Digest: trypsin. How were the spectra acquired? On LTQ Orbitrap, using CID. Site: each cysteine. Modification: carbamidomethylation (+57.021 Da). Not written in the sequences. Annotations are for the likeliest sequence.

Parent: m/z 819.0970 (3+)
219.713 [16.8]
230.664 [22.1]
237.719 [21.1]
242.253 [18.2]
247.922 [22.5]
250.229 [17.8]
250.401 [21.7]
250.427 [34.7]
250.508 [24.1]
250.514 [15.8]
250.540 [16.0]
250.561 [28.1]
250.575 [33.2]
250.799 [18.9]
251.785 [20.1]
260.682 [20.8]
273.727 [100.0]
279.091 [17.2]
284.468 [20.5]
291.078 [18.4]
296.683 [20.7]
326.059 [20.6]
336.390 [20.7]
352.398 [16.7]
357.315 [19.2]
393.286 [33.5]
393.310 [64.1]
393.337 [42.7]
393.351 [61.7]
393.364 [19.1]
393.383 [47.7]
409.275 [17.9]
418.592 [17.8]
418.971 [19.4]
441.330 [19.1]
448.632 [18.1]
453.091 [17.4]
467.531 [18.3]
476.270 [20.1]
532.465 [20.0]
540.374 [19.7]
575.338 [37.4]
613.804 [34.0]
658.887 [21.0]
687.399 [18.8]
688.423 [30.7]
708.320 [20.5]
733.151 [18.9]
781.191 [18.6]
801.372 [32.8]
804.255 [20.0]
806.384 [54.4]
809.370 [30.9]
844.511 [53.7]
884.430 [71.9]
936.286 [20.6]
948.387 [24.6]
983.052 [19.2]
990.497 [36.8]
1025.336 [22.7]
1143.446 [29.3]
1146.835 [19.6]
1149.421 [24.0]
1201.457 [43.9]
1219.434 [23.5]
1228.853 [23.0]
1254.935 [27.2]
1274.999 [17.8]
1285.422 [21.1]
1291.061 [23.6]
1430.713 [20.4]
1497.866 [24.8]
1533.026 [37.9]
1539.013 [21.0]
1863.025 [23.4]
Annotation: 476.270 -> y4 | 575.338 -> y5 | 688.423 -> y6 | 844.511 -> y8 | 613.804 -> b10²⁺ | 806.384 -> b13²⁺ | 884.430 -> b15²⁺ | 990.497 -> b17²⁺
Sequence: [Carbamyl]-VLLGEEEEQRQQEGVIVELSK (25%) / something unlisted (75%)
Observed mass: 2454.269 Da